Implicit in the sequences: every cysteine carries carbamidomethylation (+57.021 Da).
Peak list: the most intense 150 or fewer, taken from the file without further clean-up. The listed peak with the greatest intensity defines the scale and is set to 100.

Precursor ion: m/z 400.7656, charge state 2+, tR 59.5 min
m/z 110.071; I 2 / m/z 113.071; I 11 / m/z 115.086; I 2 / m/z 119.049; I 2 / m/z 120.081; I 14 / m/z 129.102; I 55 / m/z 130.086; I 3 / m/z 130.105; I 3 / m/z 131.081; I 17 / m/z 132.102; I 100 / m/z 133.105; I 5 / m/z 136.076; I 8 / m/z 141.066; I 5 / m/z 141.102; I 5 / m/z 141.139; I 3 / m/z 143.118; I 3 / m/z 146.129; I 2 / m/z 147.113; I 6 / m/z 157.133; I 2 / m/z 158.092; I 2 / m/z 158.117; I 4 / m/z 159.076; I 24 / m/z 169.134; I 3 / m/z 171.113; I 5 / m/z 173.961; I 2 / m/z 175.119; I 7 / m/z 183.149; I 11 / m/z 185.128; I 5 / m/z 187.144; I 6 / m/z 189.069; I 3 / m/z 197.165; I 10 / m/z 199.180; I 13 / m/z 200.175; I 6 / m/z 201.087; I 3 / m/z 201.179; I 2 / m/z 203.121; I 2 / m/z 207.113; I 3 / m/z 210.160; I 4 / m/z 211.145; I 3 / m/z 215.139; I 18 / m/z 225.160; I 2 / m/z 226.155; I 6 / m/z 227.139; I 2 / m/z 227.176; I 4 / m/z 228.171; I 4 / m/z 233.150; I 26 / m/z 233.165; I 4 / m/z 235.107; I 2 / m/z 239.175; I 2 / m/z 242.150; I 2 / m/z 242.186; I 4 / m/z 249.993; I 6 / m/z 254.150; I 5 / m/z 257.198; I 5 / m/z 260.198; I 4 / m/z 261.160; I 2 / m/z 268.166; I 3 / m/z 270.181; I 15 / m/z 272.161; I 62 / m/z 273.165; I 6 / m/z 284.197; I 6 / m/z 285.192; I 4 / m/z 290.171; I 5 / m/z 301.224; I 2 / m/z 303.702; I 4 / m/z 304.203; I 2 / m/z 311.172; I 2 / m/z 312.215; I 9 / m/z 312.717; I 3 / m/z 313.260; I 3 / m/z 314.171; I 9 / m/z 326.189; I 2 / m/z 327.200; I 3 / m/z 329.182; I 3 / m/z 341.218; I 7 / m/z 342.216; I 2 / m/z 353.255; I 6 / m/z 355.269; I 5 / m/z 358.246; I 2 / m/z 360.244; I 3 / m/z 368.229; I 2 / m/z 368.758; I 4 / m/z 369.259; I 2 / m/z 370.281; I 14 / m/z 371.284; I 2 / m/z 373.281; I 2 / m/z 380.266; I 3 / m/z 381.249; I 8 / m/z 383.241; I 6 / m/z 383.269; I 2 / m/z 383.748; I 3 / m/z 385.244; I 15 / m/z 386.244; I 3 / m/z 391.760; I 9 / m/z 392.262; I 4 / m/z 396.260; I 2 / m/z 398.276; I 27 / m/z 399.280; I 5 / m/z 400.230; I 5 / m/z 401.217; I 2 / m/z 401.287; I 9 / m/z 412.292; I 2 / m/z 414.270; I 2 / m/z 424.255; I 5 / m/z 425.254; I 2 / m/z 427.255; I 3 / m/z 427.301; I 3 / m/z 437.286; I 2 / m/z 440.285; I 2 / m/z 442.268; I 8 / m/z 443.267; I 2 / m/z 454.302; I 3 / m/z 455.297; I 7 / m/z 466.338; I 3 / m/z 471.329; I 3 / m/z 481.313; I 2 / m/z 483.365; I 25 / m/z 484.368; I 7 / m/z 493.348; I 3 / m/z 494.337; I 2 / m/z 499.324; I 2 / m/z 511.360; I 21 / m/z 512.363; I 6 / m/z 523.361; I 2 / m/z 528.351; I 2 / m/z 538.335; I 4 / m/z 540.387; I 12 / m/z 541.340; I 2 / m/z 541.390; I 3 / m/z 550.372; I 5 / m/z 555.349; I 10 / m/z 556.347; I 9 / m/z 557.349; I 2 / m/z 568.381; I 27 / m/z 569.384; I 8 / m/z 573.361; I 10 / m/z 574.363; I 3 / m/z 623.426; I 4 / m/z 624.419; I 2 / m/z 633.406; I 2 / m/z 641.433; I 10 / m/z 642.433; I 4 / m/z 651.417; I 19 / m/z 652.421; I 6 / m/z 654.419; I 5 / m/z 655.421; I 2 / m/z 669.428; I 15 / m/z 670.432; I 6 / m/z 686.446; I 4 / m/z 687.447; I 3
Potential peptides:
* KVGLIGTL: secure
Calculated monoisotopic mass: 799.5167 Da
Precursor mass error: -0.1 ppm
Matched intensity: 62%
Cleavages seen: 6 of 7
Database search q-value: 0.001
Precursor neutral mass: 799.517 Da
Specificity: one end was not made by the enzyme
Peak identities: y1 (132.102), y2 (233.150), y3 (290.171), y6 (573.361), b2 (228.171), b3 (285.192), b4 (398.276), b5 (511.360), b6 (568.381), b7 (669.428), y2-18 (215.139), y3-18 (272.161), y4-18 (385.244), y6-18 (555.349), y7-18 (654.419), b2-18 (210.160), b2-17 (211.145), b3-17 (268.166), b4-18 (380.266), b4-17 (381.249), b5-18 (493.348), b5-17 (494.337), b6-18 (550.372), b7-18 (651.417), a2 (200.175), a3 (257.198), a4 (370.281), a5 (483.365), a6 (540.387), a7 (641.433), p-18^2 (391.760), int GT-28 (131.081), int GT-18 (141.066), int GL-28 (143.118), int GT (159.076), int GL (171.113), int LI-28 (199.180), int LI (227.176), int VGL (270.181), int GLI (284.197), int GLIG (341.218), y1 isotope (133.105), a2 isotope (201.179), y3-18 isotope (273.165), a4 isotope (371.284), y4-18 isotope (386.244), p-18^2 isotope (392.262), b4 isotope (399.280), a5 isotope (484.368), b5 isotope (512.363), a6 isotope (541.390), b6 isotope (569.384), y6 isotope (574.363), a7 isotope (642.433), b7-18 isotope (652.421), y7-18 isotope (655.421), b7 isotope (670.432)

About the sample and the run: Digestion was done with trypsin. Spectra were recorded on Orbitrap Exploris 480 using HCD fragmentation.